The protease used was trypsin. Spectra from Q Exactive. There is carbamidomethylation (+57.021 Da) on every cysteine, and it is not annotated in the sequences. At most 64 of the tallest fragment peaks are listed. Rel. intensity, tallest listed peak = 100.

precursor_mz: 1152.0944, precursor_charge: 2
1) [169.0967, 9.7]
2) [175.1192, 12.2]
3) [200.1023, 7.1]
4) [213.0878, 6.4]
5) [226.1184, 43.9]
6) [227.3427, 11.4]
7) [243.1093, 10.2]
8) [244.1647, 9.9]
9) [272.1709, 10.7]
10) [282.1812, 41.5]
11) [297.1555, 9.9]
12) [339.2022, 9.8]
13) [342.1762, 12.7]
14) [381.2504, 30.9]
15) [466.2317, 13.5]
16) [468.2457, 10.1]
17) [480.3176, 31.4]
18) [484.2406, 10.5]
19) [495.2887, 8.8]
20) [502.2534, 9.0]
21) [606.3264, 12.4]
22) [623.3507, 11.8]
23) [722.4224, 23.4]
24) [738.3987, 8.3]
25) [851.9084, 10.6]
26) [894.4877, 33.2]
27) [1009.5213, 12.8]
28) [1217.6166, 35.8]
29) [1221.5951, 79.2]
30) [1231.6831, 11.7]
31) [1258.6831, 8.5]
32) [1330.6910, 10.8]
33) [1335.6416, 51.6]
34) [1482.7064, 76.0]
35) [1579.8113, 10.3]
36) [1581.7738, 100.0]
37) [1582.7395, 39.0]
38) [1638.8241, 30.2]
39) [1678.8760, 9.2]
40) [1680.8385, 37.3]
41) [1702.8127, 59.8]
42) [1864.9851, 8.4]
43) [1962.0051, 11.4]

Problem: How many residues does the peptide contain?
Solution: It contains 21 residues.

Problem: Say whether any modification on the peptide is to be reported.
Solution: Negative.

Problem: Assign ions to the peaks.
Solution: 1581.7738: y14, 1221.5951: y11, 1482.7064: y13, 1335.6416: y12, 226.1184: QP internal, 282.1812: PAL internal, 1680.8385: y15, 894.4877: y8, 480.3176: PALVV internal, 381.2504: PALV internal, 722.4224: b7, 1009.5213: y9, 342.1762: b3, 606.3264: b6-NH3, 175.1192: y1, 623.3507: b6, 1962.0051: y18, 243.1093: NQ internal, 297.1555: QPA internal, 169.0967: PA internal, 1864.9851: y17, 738.3987: y6, 213.0878: PD internal

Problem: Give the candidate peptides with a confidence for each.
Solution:
- VNQPALVVFNPDDGVMTALFR 0.99

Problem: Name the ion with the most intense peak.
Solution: m/z 1581.7738 is identified as y14, representing the last 14 residues (VFNPDDGVMTALFR), charge 1+.

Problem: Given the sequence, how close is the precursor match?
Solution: The error is -1.6 ppm relative to the theoretical m/z of 1152.0963.

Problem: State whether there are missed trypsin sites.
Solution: Zero.